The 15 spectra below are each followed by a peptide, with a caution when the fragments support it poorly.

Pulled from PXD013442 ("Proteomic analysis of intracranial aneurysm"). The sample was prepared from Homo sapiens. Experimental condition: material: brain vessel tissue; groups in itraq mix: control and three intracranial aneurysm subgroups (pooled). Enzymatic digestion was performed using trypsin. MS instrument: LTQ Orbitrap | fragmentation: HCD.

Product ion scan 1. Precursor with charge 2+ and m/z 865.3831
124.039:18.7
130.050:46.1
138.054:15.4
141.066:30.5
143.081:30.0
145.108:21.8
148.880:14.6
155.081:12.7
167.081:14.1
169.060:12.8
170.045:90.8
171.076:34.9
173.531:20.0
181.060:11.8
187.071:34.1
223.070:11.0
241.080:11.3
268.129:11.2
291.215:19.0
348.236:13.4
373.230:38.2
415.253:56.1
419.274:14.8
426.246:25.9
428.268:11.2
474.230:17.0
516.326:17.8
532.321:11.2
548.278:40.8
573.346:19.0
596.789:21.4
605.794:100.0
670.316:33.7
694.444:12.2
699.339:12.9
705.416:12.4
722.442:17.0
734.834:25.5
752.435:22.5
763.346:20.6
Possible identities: unknown

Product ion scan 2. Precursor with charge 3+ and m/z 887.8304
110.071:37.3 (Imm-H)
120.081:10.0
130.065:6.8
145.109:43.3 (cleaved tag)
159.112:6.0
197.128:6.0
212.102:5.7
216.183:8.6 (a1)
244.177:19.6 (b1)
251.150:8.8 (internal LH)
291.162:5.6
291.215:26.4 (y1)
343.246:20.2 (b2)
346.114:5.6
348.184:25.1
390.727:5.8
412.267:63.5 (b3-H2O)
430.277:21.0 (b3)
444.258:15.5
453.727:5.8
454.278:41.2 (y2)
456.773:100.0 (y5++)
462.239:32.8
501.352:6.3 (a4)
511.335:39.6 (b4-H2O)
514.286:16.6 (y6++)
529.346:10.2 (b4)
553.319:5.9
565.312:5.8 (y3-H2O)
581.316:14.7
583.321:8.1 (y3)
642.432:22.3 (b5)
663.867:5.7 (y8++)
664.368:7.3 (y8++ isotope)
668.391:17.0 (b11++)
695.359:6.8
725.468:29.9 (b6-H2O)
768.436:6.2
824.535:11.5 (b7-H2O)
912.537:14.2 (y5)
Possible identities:
* [iTRAQ4plex]-VVSVLTVLHQDWLN[Deamidated]GK[iTRAQ4plex]EYK[iTRAQ4plex] [99%]

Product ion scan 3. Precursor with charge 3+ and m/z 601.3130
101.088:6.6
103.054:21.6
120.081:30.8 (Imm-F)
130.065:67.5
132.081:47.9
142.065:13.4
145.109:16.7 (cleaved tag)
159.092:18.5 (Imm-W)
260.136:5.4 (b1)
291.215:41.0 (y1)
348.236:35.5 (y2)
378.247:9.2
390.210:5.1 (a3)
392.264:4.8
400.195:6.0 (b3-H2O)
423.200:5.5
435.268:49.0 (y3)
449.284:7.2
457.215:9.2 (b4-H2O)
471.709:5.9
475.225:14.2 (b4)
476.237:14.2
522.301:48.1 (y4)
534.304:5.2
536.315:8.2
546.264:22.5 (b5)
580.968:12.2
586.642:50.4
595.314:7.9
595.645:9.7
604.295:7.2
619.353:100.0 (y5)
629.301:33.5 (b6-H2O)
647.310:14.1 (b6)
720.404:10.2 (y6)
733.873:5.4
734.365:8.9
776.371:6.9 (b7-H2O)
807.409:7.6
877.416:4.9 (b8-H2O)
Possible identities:
* [iTRAQ4plex]-DASGATFTWTPSSGK[iTRAQ4plex] at M+1 [90%]

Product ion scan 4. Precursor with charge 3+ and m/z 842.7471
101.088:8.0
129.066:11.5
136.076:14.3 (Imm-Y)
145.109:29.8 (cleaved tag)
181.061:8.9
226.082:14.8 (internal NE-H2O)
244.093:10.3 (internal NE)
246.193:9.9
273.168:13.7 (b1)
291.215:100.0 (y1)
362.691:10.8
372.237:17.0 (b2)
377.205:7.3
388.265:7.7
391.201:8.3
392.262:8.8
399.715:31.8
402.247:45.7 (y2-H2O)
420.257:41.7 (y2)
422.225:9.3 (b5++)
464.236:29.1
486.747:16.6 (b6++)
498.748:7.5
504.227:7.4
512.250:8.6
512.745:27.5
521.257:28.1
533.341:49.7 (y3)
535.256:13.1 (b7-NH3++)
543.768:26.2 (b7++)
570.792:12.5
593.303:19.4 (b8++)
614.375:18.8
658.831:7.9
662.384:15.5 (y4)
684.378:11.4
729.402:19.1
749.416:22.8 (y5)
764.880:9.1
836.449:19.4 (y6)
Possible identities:
* [iTRAQ4plex]-QVK[Glutaryl]DNENVVNEYSSELEK[iTRAQ4plex] [85%]
* anything else [15%]
Protein's organism: Homo sapiens

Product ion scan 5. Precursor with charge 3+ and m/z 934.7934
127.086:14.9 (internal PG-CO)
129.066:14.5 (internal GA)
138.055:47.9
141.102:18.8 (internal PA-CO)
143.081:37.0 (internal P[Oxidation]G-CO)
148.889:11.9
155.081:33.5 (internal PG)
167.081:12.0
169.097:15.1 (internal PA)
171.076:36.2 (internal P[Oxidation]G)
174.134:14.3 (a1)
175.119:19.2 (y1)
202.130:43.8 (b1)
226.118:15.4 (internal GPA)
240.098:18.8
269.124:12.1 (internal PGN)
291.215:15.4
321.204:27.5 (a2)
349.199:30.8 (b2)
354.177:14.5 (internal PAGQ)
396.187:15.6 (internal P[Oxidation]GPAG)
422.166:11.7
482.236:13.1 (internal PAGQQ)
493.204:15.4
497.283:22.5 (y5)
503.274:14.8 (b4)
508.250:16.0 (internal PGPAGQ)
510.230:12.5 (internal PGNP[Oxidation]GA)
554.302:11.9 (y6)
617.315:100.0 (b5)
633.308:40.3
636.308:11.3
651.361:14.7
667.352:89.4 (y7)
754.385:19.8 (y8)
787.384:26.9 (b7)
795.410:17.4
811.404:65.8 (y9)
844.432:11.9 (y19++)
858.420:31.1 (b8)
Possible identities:
* [iTRAQ4plex]-GFPGNP[Oxidation]GAP[Oxidation]GSPGPAGQQGAIGSP[Oxidation]GPAGPR [30%]
* [iTRAQ4plex]-GFPGNP[Oxidation]GAPGSP[Oxidation]GPAGQQGAIGSP[Oxidation]GPAGPR [5%]
* anything else [65%]

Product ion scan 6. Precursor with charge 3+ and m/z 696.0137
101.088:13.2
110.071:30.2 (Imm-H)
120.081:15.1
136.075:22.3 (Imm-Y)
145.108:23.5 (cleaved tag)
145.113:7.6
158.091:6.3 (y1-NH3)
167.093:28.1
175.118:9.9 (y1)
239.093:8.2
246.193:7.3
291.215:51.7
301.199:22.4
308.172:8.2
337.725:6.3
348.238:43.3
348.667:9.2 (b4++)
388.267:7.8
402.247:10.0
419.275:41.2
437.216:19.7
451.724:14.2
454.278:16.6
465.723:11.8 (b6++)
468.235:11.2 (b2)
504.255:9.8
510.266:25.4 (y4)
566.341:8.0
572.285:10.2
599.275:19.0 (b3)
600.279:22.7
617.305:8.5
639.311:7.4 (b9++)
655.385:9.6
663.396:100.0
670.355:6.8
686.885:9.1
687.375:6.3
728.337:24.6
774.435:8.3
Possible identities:
* [iTRAQ4plex]-H[Carbamidomethyl]EMPPHIYAIADTAYR [30%]
* [iTRAQ4plex]-HE[Carbamidomethyl]MPPHIYAIADTAYR [10%]
* anything else [60%]

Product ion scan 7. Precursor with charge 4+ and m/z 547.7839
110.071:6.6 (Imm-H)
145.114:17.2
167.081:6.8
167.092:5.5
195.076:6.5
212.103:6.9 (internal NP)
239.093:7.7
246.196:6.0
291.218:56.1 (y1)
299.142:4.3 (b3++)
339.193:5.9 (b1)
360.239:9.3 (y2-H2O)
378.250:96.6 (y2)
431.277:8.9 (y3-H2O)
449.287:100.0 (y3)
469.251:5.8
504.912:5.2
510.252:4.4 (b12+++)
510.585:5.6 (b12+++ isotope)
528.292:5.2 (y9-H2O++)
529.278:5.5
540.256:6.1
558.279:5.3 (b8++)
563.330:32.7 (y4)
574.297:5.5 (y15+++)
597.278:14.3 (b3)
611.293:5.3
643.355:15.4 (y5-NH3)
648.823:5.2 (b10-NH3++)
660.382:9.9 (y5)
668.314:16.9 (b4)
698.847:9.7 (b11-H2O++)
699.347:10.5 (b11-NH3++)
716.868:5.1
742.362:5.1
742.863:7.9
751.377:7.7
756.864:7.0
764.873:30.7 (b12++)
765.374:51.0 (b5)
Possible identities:
* [iTRAQ4plex]-H[Carbamidomethyl]EEAPGHRPTTNPNASK[iTRAQ4plex] [70%]
* anything else [30%]

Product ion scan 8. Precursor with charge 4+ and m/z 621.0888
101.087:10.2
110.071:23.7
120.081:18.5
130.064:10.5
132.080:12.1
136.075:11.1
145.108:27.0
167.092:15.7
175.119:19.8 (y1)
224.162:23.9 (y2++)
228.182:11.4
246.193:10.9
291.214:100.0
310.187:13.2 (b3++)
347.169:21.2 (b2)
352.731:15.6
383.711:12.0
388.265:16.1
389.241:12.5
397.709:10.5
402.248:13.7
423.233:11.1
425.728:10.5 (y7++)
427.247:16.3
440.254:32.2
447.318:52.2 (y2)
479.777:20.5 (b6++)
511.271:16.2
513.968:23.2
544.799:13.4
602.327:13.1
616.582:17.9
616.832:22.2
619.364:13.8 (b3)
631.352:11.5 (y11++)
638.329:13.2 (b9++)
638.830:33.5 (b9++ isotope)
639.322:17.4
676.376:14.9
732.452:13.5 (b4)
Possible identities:
* [iTRAQ4plex]-SDK[iTRAQ4plex]LPEEMGLLQGSSGDK[iTRAQ4plex]R at M+2 [99%]
Protein's organism: Homo sapiens

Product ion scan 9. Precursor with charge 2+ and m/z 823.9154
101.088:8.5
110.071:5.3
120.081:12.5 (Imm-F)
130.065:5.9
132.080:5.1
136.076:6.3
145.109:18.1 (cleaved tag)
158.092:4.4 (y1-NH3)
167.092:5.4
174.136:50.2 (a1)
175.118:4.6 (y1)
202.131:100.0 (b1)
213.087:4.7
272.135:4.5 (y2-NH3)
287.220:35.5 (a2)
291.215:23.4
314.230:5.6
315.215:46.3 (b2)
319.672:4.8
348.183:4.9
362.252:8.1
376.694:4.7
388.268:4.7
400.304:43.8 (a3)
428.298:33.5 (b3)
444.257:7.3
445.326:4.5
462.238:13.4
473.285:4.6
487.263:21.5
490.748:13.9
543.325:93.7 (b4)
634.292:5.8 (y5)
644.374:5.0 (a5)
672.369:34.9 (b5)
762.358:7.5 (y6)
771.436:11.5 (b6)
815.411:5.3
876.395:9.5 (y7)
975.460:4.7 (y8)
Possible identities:
* [iTRAQ4plex]-GLIDEVNQD[Dehydrated]FTNR [75%]
* [iTRAQ4plex]-GLIDEVNQDFT[Dehydrated]NR [10%]
Protein's organism: Homo sapiens

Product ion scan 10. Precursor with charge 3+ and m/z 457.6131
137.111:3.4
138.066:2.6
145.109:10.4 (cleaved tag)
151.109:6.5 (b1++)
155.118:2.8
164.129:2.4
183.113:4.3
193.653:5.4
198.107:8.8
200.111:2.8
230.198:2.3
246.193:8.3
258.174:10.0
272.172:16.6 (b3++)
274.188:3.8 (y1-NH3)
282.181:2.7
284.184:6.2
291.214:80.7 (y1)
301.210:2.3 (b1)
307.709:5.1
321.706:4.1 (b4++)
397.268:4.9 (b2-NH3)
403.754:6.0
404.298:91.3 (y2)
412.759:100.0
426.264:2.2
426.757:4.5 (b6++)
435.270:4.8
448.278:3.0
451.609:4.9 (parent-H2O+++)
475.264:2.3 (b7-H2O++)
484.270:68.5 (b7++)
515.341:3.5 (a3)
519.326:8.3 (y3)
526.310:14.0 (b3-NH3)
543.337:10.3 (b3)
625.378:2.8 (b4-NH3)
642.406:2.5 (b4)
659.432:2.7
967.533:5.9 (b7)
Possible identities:
* [iTRAQ4plex]-RLEVD[Dehydrated]IDIK[iTRAQ4plex] [90%]
Protein's organism: Homo sapiens

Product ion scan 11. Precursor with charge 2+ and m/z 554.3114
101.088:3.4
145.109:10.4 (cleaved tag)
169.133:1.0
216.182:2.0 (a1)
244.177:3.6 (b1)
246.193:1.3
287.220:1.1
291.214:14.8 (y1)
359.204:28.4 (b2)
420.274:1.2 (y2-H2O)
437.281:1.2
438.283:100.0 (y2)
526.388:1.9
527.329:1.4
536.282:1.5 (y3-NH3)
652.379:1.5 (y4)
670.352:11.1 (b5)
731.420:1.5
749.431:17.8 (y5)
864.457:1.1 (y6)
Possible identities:
* [iTRAQ4plex]-VDPVN[Deamidated]FK[iTRAQ4plex] [90%]

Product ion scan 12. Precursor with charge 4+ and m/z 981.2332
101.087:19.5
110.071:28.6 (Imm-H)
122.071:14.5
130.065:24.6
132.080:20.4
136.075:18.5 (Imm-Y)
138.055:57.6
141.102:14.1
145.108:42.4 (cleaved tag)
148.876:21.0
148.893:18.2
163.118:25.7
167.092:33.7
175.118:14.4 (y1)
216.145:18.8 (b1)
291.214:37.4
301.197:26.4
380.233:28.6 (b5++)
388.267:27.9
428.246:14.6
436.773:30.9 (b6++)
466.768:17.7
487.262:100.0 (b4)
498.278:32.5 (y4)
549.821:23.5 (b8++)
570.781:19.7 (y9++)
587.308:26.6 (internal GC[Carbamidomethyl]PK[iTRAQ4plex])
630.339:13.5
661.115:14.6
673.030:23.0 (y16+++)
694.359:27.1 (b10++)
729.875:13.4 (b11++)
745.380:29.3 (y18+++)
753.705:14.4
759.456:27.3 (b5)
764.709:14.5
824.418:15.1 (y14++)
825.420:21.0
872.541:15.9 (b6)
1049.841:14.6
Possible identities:
* [iTRAQ4plex]-AVGDK[iTRAQ4plex]LPEC[Carbamidomethyl]EADDGC[Carbamidomethyl]PK[iTRAQ4plex]PPEIAH[Carbamidomethyl]GYVEHSVR [25%]
* [iTRAQ4plex]-AVGDK[iTRAQ4plex]LPEC[Carbamidomethyl]EADDGC[Carbamidomethyl]PK[iTRAQ4plex]PPEIAHGYVE[Carbamidomethyl]HSVR [10%]
* anything else [65%]

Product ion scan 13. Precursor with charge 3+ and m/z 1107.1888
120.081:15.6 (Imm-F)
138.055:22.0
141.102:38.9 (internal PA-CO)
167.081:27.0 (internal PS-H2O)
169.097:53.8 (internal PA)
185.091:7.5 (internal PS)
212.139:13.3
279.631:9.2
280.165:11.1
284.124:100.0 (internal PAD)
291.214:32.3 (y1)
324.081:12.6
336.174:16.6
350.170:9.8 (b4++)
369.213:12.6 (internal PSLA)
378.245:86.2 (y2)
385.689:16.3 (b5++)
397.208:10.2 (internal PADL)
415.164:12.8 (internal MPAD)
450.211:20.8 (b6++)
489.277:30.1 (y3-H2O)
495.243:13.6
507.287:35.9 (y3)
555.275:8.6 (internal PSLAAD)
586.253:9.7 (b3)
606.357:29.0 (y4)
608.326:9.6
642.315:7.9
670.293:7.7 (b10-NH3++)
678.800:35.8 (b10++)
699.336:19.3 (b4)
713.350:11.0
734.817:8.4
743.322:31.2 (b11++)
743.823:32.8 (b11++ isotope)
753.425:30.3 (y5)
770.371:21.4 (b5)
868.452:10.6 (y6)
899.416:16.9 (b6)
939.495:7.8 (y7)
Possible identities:
* [iTRAQ4plex]-SH[Carbamidomethyl]C[Carbamidomethyl]IAEVENDEMPADLPSLAADFVESK[iTRAQ4plex] [75%]
* anything else [25%]

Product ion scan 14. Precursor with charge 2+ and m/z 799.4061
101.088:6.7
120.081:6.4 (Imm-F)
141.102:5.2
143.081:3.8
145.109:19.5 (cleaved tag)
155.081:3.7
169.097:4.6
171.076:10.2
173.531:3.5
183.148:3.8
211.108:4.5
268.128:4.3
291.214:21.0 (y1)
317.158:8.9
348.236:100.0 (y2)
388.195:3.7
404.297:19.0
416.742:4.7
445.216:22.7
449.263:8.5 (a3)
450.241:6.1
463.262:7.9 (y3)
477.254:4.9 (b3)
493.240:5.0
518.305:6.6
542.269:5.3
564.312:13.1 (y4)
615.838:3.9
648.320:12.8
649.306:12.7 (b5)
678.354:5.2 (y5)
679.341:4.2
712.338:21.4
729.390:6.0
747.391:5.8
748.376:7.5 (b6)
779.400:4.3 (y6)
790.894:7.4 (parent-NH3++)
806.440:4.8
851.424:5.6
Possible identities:
* [iTRAQ4plex]-QGFGN[Deamidated]VATNTDGK[iTRAQ4plex] [45%]
* [iTRAQ4plex]-QGFGNVATN[Deamidated]TDGK[iTRAQ4plex] [40%]
* anything else [15%]
Protein's organism: Homo sapiens

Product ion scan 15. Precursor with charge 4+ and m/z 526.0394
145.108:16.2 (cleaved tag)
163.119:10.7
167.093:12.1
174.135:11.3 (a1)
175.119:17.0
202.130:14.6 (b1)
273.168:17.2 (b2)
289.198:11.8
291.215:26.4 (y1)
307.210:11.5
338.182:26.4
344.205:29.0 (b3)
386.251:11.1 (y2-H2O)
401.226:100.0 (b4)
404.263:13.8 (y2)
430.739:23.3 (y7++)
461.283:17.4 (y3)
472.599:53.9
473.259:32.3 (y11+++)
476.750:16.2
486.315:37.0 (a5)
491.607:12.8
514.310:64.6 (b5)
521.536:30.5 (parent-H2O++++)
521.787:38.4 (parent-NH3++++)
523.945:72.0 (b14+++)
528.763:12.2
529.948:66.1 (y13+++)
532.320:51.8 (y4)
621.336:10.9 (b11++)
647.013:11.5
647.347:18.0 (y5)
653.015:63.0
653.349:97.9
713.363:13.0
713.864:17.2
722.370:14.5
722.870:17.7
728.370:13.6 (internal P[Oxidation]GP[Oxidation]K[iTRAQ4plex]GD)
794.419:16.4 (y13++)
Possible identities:
* [iTRAQ4plex]-GAAGLP[Oxidation]GP[Oxidation]K[iTRAQ4plex]GDRGDAGP[Oxidation]K[iTRAQ4plex] [70%]
* anything else [30%]